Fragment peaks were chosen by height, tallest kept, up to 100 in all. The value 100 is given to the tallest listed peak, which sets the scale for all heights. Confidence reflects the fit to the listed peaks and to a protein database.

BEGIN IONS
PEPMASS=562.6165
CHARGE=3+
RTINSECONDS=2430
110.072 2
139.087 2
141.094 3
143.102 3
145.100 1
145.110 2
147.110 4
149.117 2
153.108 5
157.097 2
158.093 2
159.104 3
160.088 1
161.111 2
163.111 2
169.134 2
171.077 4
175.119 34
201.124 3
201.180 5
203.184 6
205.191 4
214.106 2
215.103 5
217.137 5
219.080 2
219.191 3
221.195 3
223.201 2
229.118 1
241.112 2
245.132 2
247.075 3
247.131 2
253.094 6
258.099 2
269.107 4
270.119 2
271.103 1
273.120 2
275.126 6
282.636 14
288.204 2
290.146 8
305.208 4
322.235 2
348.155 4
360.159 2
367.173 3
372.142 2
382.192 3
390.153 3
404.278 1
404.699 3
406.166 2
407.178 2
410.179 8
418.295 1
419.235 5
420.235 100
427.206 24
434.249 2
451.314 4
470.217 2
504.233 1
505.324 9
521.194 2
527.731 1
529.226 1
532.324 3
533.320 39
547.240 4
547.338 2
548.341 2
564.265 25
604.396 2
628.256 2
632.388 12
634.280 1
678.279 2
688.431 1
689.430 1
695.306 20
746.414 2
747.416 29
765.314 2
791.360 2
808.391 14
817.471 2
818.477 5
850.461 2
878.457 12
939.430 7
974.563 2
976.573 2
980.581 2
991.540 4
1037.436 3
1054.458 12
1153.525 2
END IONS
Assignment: (itraq8)-DIVN(deam)MLMHHDR (99%)
PTMs: an iTRAQ 8-plex tag on the N-terminus and deamidation on N4; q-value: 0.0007; Residues the ladder does not order: D1-I2
Interpreted peaks: y1 +R at 175.119, y2 +D at 290.146, y3 +H at 427.206, y3^2 at 214.106, y4 +H at 564.265, y4^2 at 282.636, y5 +M at 695.306, y5^2 at 348.155, y6 +L at 808.391, y6^2 at 404.699, y7 +M at 939.430, y7^2 at 470.217, y8 +N(deam) at 1054.458, y8^2 at 527.731, y9 +V at 1153.525, b2 +(itraq8)-DI at 533.320, b3 +V at 632.388, b4 +N(deam) at 747.416, b5 +M at 878.457, b6 +L at 991.540, y1-17 at 158.093, y2-17 at 273.120, y3-17 at 410.179, y4-17 at 547.240, y5-17 at 678.279, y6-17 at 791.360, y8-17 at 1037.436, a2 at 505.324, a3 at 604.396, a5 at 850.461, int. VN(deam) at 215.103, int. ML-28 at 217.137, int. N(deam)M-28 at 219.080, int. MH-28 at 241.112, int. ML at 245.132, int. N(deam)M at 247.075, int. HH-28 at 247.131, int. HD at 253.094, int. MH at 269.107, int. HH at 275.126, int. N(deam)ML at 360.159, int. LMH at 382.192, int. HHD at 390.153, int. MHH at 406.166, int. MHHD at 521.194, imm(H) at 110.072

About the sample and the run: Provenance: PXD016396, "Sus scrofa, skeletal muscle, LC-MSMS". Organism(s): Sus scrofa domesticus. Experimental condition: run type: fraction series; strain: Duroc x Landrace x Large White crossbred; material: longissimus dorsi skeletal muscle; multiplexed diets: control (1.31% lysine), lysine deficiency (0.83% lysine), lysine rescue, pooled reference; fraction: 10. Proteolytic enzyme: trypsin. Setup: Orbitrap Fusion, HCD.